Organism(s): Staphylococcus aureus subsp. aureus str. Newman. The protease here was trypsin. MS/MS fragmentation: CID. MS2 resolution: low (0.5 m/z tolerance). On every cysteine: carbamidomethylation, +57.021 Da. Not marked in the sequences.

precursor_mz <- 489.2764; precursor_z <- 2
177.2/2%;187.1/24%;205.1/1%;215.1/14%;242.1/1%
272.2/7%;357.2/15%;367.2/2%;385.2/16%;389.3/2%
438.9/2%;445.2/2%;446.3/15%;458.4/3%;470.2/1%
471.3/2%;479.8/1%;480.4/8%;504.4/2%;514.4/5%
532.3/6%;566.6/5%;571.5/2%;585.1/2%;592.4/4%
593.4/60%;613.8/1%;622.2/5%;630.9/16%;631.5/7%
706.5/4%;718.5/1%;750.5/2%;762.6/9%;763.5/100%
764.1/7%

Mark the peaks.
389.3: y3; 446.3: y4; 593.4: y5; 706.5: y6; 763.5: y7; 215.1: b2; 272.2: b3; 385.2: b4; 532.3: b5; 514.4: b5-H2O; 187.1: a2; 357.2: a4; 480.4: prec-H2O^2

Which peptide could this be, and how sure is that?
1) TIGIFGFGR(+10.01): confident